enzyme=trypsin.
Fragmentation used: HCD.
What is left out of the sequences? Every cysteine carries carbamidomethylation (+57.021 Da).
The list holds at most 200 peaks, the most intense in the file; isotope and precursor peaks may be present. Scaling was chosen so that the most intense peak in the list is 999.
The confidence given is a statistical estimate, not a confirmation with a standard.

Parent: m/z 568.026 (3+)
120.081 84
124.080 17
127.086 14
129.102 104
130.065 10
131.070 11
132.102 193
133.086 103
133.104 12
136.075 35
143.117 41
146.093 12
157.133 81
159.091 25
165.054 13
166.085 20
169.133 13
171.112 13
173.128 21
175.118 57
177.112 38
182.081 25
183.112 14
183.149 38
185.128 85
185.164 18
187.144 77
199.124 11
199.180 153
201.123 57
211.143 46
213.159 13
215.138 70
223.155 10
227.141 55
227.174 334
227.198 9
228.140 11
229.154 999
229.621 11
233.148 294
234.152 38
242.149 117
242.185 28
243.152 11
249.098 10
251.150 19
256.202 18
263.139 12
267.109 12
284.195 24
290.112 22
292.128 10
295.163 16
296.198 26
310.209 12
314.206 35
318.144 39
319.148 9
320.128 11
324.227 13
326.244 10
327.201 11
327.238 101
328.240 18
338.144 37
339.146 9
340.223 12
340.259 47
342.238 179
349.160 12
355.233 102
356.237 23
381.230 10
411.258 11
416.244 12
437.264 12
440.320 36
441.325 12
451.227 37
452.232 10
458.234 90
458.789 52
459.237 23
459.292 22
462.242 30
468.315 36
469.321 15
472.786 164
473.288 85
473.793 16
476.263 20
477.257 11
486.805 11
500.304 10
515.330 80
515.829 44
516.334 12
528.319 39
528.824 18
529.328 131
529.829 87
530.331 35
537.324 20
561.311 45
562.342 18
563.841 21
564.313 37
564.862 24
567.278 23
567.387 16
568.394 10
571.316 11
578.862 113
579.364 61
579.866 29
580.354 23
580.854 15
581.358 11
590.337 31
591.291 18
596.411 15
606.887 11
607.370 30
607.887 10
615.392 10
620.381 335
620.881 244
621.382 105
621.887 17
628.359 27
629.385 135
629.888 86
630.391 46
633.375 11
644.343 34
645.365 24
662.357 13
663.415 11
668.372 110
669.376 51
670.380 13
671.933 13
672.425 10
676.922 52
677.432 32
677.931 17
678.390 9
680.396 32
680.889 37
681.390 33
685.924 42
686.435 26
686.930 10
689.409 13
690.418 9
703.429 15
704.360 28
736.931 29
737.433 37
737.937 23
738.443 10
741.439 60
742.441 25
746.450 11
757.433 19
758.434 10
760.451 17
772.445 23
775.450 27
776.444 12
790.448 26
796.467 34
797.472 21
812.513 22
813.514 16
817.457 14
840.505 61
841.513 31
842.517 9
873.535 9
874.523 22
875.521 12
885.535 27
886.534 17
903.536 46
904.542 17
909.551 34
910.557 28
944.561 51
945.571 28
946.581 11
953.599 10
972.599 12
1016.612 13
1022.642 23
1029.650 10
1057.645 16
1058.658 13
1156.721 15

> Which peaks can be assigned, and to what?
y1: 132.10
y2: 233.15
y16^3+: 530.33
b2: 185.13
b3: 242.15
b4: 355.23
b5: 468.32
b6: 596.41
b10: 944.56
b10^2+: 472.79
b11: 1057.65
b11^2+: 529.33
b12: 1156.72
b12^2+: 578.86
b13^2+: 629.39
b14^2+: 685.92
y2-H2O: 215.14
y3-H2O: 314.21
b13-H2O^2+: 620.38
b14-H2O^2+: 676.92
a2: 157.13
a4: 327.24
a5: 440.32
a11: 1029.65
int(GLL): 284.20
int(PGGH): 349.16
int(PGGHL): 462.24
int(PGGHLV): 561.31
y1 iso1: 133.10
y2 iso1: 234.15
b3 iso1: 243.15
a4 iso1: 328.24
b4 iso1: 356.24
a5 iso1: 441.33
b5 iso1: 469.32
b10^2+ iso1: 473.29
b10^2+ iso2: 473.79
b11^2+ iso1: 529.83
b12^2+ iso1: 579.36
b12^2+ iso2: 579.87
b13-H2O^2+ iso1: 620.88
b13-H2O^2+ iso2: 621.38
b13-H2O^2+ iso3: 621.89
b13^2+ iso1: 629.89
b13^2+ iso2: 630.39
b10 iso1: 945.57
b10 iso2: 946.58
b11 iso1: 1058.66

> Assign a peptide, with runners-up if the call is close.
LAGLLKPGGHLVTLVTL (almost certain, 99%)